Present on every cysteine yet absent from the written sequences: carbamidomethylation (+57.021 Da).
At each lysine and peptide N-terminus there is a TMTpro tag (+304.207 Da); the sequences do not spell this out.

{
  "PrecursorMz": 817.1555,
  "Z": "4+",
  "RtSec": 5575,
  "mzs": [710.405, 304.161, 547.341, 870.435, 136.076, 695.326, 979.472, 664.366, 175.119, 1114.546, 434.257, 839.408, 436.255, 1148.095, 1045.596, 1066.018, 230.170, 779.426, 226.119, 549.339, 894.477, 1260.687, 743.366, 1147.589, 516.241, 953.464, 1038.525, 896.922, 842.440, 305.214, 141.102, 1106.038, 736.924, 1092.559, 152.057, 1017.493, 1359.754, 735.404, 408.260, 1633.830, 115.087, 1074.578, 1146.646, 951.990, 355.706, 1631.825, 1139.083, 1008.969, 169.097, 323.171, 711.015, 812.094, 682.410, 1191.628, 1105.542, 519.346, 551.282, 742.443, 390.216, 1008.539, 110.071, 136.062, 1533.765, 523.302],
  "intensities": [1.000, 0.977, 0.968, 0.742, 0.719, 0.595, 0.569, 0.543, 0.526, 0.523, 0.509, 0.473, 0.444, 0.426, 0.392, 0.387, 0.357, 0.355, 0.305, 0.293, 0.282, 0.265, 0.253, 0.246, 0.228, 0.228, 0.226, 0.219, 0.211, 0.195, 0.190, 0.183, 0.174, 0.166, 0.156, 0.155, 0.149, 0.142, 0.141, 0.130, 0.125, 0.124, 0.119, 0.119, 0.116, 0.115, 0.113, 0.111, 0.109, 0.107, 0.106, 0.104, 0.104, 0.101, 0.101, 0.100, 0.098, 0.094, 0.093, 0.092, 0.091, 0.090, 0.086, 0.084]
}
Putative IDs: {"EIYCPAPPQIDNGIIQGERDHYGYR": "99%"}
Mods: only the fixed ones
Formula: C138[13C]7H218N38[15N]2O44S
Calculated monoisotopic mass: 3264.5947 Da
Precursor mass error: -0.5 ppm
Intensity explained: 56%
Bonds covered: 12 of 24
Species: Homo sapiens
Annotated peaks:
  175.119 y1
  695.326 y5
  839.408 y14++
  896.922 y15++
  953.464 y16++
  1017.493 y17++
  1066.018 y18++
  711.015 y18+++
  1114.546 y19++
  743.366 y19+++
  434.257 b1
  547.341 b2
  710.405 b3
  870.435 b4
  1038.525 b6
  1105.542 y19-H2O++
  1106.038 y19-NH3++
  519.346 a2
  682.410 a3
  842.440 a4
  141.102 PA-CO internal
  169.097 PA internal
  226.119 PQ internal
  323.171 PPQ internal
  436.255 PPQI internal
  551.282 PPQID internal
  110.071 imm H
  136.076 imm Y
  305.214 intact tag
Probably mixed in: MLDAEDIVNTPKPDER, charge 3, m/z 817.77; its peaks: y2 304.161, y4 516.241, b2 549.339, b3 664.366, b4 735.404, b6 979.472, y6 1045.596, b7 1092.559, y7 1146.646, b8 1191.628, y8 1260.687, y9 1359.754

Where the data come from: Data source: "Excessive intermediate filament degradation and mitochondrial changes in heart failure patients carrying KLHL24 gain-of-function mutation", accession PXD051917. The sample was sourced from Homo sapiens. Protease used: trypsin. Which instrument and fragmentation? Orbitrap Exploris 480 and HCD.